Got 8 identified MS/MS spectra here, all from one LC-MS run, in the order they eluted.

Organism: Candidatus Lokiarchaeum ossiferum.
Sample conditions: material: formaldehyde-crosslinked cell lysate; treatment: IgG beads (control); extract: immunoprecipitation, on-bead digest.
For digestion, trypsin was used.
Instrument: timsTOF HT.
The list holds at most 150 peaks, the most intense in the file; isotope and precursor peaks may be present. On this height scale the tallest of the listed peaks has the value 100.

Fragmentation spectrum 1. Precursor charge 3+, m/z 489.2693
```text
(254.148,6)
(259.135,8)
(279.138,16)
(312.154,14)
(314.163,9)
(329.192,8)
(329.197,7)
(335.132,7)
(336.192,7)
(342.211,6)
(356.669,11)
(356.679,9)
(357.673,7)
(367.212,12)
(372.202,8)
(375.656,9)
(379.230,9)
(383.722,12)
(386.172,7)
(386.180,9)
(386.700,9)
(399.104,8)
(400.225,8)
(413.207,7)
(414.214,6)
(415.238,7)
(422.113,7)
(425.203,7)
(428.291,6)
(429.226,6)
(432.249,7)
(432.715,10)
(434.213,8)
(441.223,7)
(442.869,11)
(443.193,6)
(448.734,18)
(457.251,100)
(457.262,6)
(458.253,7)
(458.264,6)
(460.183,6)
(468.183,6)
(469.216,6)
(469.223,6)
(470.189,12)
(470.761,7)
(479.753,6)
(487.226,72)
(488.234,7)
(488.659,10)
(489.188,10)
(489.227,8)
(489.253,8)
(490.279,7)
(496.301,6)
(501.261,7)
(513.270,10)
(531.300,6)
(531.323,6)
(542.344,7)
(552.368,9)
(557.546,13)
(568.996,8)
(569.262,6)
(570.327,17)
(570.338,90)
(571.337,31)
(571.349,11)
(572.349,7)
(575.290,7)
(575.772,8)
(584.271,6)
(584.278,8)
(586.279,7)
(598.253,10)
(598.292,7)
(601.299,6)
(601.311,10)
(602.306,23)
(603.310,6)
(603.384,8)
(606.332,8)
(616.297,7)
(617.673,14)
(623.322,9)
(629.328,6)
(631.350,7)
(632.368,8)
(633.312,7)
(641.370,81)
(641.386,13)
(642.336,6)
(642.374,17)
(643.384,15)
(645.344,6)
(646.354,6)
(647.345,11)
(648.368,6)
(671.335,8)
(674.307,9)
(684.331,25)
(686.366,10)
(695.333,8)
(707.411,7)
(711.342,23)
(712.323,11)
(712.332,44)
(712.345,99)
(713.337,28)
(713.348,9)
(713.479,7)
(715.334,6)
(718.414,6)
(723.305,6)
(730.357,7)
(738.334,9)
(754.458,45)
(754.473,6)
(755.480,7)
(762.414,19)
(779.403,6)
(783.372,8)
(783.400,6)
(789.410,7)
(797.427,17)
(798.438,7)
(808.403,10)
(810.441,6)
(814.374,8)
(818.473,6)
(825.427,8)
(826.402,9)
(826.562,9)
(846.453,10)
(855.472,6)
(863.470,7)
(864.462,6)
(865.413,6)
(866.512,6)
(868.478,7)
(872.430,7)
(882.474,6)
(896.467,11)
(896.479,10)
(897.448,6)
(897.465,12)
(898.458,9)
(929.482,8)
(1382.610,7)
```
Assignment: TRNDPQIAIGAGPR, secure, 99%
Fragment matches:
329.192: y3
400.225: y4
457.251: y5
570.338: y6
641.370: y7
754.458: y8
372.202: b3
487.226: b4
584.278: b5
712.332: b6
356.669: b6^2
825.427: b7
413.207: b7^2
896.467: b8
448.734: b8^2
469.223: b4-H2O
470.189: b4-NH3
808.403: b7-NH3
797.427: a7
386.180: internal RND
458.253: y5 iso1
488.234: b4 iso1
571.337: y6 iso1
642.374: y7 iso1
713.337: b6 iso1
897.465: b8 iso1

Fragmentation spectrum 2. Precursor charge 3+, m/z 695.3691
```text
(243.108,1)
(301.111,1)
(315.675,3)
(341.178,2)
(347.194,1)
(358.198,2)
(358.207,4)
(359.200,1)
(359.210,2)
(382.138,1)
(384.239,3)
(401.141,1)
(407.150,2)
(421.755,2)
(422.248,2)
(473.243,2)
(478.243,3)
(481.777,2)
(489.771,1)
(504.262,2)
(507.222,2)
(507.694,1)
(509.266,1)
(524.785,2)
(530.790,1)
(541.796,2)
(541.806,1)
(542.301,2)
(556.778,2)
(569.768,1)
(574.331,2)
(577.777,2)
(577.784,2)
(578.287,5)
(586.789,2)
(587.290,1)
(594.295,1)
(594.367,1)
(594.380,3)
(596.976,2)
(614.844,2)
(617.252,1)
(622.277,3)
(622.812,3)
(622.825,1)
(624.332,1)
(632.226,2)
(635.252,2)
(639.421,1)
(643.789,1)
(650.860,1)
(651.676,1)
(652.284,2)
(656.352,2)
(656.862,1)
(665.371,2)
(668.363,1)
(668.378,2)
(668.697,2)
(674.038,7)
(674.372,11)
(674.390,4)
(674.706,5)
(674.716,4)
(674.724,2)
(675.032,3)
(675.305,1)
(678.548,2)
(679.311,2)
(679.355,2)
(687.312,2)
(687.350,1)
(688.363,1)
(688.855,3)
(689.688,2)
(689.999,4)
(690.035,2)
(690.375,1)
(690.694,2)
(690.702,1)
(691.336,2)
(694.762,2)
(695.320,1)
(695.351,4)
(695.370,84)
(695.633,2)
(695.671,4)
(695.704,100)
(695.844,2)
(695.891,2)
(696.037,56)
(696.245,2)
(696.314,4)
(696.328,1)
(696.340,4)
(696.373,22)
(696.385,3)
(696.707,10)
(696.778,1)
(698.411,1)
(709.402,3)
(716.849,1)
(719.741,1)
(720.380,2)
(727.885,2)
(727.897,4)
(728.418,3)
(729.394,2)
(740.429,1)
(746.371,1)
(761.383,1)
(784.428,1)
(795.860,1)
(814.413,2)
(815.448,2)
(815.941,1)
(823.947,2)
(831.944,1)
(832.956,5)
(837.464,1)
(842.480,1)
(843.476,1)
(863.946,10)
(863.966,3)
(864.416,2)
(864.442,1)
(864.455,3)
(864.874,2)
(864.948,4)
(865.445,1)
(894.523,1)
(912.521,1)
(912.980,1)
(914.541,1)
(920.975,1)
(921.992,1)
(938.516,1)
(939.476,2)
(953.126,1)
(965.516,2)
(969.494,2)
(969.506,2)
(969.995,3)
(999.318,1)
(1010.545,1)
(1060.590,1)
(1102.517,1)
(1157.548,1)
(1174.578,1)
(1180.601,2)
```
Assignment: RINPLDQTSM[+15.9949]ALVRDPNK, secure, 99%
Fragment matches:
358.207: y3
473.243: y4
728.418: y6
912.521: y8
624.332: y11^2
688.363: y12^2
384.239: b3
594.367: b5
709.402: b6
837.464: b7
938.516: b8
586.789: b10^2
863.946: b15^2
969.494: b17^2
341.178: y3-NH3
894.523: y8-H2O
656.352: y12-CH4SO^2
679.355: y12-H2O^2
504.262: b9-H2O^2
577.784: b10-H2O^2
578.287: b10-NH3^2
674.038: p-CH4SO^3
689.688: p-NH3^3
695.370: p^3
359.210: y3 iso1
587.290: b10^2 iso1
674.372: p-CH4SO^3 iso1
674.706: p-CH4SO^3 iso2
695.704: p^3 iso1
696.037: p^3 iso2
864.442: b15^2 iso1
969.995: b17^2 iso1

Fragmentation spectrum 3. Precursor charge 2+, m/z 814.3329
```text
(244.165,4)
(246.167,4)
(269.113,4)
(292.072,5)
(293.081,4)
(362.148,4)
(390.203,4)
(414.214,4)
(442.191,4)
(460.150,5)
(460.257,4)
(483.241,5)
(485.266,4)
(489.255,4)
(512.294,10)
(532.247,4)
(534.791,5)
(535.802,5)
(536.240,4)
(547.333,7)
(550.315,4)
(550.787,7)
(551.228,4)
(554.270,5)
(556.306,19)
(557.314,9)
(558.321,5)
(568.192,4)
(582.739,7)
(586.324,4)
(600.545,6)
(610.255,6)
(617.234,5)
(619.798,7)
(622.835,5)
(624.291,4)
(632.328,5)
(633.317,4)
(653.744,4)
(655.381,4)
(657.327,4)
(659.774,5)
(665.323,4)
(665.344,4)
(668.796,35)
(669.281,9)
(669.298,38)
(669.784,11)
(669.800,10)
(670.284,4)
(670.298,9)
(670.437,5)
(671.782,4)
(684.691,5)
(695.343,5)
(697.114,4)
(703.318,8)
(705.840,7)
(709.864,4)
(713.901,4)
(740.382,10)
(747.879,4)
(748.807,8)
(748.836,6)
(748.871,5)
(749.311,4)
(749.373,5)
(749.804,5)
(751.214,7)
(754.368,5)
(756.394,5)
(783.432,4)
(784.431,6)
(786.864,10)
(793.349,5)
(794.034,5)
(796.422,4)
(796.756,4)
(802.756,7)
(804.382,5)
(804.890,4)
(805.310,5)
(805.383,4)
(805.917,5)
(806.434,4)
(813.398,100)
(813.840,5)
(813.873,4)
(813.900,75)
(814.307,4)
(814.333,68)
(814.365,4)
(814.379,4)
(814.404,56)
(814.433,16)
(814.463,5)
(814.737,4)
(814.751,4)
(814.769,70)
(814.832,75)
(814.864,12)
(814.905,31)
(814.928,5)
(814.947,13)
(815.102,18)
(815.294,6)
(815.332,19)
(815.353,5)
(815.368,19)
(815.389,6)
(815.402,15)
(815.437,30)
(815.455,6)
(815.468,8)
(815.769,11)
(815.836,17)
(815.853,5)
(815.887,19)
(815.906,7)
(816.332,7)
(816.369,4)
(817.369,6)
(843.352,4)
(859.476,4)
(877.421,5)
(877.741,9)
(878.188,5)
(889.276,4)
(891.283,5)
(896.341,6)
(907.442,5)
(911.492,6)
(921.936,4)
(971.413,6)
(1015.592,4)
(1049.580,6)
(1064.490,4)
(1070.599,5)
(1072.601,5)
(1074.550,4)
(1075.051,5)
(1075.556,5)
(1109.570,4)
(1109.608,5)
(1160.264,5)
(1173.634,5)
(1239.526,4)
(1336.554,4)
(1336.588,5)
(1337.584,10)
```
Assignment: MC[+57.0215]PSC[+57.0215]DHPMAFFK, probable, 90%
Fragment matches:
512.294: y4
740.382: y6
1239.526: y10
1336.588: y11
668.796: y11^2
748.807: y12^2
751.214: b6
805.310: p-H2O^2
814.333: p^2
669.298: y11^2 iso1
669.800: y11^2 iso2
670.298: y11^2 iso3
749.311: y12^2 iso1

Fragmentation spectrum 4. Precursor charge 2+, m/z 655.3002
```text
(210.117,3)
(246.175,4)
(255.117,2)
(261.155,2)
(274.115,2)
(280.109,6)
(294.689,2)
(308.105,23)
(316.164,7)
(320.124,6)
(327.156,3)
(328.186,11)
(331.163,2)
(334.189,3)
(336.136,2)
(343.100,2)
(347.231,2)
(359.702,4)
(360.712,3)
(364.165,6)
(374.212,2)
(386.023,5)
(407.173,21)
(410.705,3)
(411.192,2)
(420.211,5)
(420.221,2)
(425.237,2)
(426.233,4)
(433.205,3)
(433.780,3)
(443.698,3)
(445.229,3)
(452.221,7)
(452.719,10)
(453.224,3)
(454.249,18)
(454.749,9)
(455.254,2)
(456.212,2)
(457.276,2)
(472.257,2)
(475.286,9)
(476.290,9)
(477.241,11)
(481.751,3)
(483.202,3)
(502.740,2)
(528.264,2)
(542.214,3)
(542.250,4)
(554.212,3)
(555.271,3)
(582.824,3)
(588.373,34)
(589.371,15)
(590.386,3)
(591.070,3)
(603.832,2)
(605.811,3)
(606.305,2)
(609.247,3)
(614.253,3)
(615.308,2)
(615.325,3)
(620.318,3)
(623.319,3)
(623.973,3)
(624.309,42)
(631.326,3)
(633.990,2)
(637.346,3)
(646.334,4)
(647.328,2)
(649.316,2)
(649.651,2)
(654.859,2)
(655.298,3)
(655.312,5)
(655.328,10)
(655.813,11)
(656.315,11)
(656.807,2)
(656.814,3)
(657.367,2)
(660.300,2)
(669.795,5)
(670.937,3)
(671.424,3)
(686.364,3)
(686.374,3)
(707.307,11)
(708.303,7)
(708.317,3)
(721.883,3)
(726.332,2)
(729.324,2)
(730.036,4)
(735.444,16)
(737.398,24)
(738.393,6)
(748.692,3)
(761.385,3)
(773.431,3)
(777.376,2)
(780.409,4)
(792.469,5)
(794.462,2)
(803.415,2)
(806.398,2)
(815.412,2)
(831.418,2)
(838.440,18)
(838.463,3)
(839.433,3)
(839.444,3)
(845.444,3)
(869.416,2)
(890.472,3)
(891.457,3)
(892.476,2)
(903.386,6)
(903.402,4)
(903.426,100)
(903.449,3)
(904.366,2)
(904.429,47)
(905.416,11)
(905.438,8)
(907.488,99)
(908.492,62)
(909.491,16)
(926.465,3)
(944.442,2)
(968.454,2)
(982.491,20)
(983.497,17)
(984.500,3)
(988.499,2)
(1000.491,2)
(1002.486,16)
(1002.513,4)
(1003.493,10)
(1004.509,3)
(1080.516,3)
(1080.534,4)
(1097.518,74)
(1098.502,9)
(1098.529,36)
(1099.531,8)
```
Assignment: FC[+57.0215]VPVVEDC[+57.0215]GK, probable, 90%
Fragment matches:
364.165: y3
707.307: y6
903.426: y8
452.221: y8^2
1002.486: y9
308.105: b2
407.173: b3
831.418: b7
443.698: y8-NH3^2
280.109: a2
803.415: a7
655.298: p^2
328.186: internal VVE
425.237: internal PVVE
708.317: y6 iso1
904.429: y8 iso1
905.438: y8 iso2
1003.493: y9 iso1

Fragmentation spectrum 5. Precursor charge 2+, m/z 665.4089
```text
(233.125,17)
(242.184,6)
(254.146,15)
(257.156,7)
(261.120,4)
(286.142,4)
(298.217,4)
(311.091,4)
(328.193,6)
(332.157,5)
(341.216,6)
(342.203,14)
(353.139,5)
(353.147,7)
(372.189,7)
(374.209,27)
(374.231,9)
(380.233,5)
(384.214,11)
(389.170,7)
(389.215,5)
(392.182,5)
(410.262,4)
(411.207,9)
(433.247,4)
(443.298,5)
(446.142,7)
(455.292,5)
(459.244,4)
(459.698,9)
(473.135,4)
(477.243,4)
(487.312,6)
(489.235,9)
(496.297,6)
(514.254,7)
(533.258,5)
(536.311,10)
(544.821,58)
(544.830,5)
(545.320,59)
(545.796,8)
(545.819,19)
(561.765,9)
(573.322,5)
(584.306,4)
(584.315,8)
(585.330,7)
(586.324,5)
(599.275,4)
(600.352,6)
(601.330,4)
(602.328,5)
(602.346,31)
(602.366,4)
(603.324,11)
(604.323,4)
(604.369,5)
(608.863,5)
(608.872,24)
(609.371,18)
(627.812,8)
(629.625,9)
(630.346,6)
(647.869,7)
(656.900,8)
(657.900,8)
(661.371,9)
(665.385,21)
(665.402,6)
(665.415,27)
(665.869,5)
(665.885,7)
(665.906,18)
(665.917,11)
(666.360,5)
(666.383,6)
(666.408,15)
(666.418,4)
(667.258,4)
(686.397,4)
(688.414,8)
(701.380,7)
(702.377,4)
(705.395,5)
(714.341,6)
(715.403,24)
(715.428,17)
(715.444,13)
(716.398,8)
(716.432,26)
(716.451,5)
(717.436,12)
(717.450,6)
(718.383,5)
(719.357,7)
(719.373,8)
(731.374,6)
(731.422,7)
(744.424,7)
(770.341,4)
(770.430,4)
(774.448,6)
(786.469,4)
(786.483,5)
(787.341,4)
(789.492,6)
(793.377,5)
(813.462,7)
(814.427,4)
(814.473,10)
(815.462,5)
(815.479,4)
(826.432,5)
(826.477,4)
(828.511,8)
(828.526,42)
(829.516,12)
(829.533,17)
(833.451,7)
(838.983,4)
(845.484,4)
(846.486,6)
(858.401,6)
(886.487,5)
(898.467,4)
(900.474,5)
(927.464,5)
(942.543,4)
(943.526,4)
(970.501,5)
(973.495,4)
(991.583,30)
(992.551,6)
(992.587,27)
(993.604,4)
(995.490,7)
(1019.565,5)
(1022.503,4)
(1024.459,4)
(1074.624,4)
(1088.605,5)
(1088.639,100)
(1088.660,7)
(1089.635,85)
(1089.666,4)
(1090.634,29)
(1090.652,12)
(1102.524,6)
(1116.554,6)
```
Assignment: LKPYLIDLVQK, secure, 98%
Fragment matches:
602.346: y5
715.428: y6
828.526: y7
991.583: y8
496.297: y8^2
1088.639: y9
544.821: y9^2
608.872: y10^2
242.184: b2
585.330: y5-NH3
536.311: y9-NH3^2
600.352: y10-NH3^2
826.477: b7-NH3
656.900: p-NH3^2
665.415: p^2
341.216: internal LVQ
342.203: internal LID
374.209: internal PYL
715.403: internal PYLIDL
545.320: y9^2 iso1
545.819: y9^2 iso2
609.371: y10^2 iso1
829.533: y7 iso1
992.587: y8 iso1
1089.635: y9 iso1
1090.634: y9 iso2

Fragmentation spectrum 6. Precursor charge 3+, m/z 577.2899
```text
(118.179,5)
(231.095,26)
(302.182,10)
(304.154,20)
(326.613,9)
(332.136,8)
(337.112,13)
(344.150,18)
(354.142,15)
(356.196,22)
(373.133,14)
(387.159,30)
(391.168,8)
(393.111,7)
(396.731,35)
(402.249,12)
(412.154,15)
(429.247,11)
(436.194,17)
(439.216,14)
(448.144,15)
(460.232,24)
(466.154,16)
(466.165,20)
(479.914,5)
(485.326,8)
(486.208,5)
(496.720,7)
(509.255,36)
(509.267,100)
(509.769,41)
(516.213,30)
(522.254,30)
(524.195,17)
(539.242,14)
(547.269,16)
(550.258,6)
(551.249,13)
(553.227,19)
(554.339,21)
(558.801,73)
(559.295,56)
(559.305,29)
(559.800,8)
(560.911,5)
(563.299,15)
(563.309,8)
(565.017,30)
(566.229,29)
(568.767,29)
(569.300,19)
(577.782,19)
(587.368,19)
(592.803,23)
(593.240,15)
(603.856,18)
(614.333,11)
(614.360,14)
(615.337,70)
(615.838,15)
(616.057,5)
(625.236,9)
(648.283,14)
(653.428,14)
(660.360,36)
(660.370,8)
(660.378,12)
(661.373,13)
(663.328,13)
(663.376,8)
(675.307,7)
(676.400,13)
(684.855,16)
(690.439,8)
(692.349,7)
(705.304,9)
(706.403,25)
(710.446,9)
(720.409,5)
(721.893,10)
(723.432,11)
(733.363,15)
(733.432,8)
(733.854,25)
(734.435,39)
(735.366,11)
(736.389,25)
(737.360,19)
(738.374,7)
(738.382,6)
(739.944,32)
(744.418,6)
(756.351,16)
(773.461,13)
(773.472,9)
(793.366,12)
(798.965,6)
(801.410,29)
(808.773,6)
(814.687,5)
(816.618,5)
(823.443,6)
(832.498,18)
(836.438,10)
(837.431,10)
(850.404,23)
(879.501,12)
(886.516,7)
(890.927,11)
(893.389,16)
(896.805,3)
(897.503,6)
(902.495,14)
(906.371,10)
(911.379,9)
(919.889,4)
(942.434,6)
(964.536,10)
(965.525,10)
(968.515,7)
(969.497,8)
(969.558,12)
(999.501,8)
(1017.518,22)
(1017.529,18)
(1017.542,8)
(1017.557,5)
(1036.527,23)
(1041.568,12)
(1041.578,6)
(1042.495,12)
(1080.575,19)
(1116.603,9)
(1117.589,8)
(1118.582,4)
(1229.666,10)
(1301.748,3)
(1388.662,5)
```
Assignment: EENQIVDEIDKLER, secure, 99%
Fragment matches:
660.370: y5
773.461: y6
902.495: y7
1017.518: y8
509.267: y8^2
1116.603: y9
558.801: y9^2
1229.666: y10
615.337: y10^2
736.389: y12^2
373.133: b3
999.501: y8-H2O
231.095: a2
356.196: internal NQI
509.769: y8^2 iso1
559.305: y9^2 iso1
615.838: y10^2 iso1

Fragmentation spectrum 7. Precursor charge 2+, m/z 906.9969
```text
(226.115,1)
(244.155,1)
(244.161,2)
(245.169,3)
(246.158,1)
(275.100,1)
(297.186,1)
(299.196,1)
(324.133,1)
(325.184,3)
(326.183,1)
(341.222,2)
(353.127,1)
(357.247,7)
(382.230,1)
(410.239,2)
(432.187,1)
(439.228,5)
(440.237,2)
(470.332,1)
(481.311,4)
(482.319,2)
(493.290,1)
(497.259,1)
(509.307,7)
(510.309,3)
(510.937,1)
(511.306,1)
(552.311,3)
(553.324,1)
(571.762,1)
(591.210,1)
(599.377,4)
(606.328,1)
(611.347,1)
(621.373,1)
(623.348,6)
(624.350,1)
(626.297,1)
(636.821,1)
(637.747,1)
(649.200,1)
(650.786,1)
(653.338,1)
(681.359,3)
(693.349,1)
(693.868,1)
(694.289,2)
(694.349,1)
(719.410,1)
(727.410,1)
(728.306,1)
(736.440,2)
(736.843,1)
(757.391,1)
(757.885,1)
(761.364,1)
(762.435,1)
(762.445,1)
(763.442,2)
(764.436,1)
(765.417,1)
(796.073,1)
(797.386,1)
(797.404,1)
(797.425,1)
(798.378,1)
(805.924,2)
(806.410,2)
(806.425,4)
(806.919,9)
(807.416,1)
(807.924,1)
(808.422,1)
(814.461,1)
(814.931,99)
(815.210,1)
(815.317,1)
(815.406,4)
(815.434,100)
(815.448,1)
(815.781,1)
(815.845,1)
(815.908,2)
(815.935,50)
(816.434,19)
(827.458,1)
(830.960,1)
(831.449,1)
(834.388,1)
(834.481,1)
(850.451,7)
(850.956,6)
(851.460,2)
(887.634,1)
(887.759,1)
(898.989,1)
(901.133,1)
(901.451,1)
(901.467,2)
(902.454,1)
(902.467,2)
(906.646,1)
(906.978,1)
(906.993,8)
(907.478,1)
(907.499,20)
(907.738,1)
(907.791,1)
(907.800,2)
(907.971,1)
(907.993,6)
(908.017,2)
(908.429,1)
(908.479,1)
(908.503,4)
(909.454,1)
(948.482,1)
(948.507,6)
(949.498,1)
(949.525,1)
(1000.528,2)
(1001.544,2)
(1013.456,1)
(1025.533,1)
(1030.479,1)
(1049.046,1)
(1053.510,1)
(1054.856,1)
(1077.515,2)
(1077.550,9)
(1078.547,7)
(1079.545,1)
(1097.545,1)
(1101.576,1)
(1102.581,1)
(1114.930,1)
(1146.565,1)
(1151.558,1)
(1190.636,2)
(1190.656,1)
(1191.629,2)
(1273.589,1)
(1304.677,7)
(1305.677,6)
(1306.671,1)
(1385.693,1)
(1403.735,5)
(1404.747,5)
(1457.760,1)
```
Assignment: LAPQVNIEDAYEILPK, secure, 99%
Fragment matches:
244.161: y2
357.247: y3
470.332: y4
599.377: y5
762.435: y6
948.507: y8
1077.550: y9
1190.636: y10
1304.677: y11
1403.735: y12
814.931: y14^2
850.451: y15^2
410.239: b4
509.307: b5
623.348: b6
736.440: b7
693.868: y12-NH3^2
757.391: y13-H2O^2
757.885: y13-NH3^2
805.924: y14-H2O^2
806.410: y14-NH3^2
606.328: b6-NH3
719.410: b7-NH3
481.311: a5
906.993: p^2
325.184: internal PQV
439.228: internal PQVN
552.311: internal PQVNI
681.359: internal PQVNIE
510.309: b5 iso1
624.350: b6 iso1
850.956: y15^2 iso1
851.460: y15^2 iso2
1078.547: y9 iso1
1079.545: y9 iso2
1305.677: y11 iso1
1306.671: y11 iso2
1404.747: y12 iso1

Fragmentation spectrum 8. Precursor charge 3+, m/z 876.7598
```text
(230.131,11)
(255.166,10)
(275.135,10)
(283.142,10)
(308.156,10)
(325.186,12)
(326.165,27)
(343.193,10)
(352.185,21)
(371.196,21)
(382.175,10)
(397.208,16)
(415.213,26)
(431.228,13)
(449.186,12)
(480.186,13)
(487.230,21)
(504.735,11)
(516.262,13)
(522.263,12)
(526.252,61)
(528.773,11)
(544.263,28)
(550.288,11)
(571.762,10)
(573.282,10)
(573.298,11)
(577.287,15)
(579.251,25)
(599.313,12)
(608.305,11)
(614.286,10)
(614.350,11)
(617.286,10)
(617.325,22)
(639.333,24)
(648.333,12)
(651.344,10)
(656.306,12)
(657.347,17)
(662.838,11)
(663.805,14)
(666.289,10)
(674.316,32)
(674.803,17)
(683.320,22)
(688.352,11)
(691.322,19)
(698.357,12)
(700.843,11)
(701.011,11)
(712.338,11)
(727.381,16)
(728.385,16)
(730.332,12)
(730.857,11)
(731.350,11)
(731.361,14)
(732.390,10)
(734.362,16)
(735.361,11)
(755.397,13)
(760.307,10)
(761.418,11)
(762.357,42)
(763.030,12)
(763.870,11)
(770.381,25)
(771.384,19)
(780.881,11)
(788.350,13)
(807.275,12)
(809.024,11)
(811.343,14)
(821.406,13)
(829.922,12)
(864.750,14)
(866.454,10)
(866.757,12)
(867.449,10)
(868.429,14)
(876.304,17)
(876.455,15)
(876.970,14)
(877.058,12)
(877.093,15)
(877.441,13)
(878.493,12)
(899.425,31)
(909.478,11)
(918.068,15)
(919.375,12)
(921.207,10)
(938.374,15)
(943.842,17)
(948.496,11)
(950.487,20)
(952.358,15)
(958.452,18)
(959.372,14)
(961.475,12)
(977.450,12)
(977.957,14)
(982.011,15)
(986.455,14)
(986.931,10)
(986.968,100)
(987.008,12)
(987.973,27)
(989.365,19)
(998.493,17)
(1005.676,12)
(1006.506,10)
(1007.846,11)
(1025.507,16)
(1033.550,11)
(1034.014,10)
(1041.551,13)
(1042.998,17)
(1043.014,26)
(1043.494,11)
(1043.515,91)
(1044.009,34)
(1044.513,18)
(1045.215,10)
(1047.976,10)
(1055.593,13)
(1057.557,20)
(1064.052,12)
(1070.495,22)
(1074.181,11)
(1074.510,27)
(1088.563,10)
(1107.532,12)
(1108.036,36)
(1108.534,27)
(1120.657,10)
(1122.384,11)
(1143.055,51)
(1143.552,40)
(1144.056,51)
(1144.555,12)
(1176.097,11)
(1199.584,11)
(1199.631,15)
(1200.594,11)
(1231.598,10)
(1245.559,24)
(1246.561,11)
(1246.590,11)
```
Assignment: ETLAEIGADAWLISC[+57.0215]VEGNDIHSK, probable, 90%
Fragment matches:
371.196: y3
599.313: y5
770.381: y7
899.425: y8
998.493: y9
1245.559: y11
986.455: y18^2
1043.014: y19^2
1107.532: y20^2
1143.055: y21^2
1199.584: y22^2
415.213: b4
544.263: b5
657.347: b6
614.286: y11-H2O^2
977.450: y18-H2O^2
1034.014: y19-H2O^2
326.165: b3-H2O
397.208: b4-H2O
526.252: b5-H2O
639.333: b6-H2O
771.384: y7 iso1
977.957: y18-H2O^2 iso1
1143.552: y21^2 iso1
1144.056: y21^2 iso2
1144.555: y21^2 iso3
1246.561: y11 iso1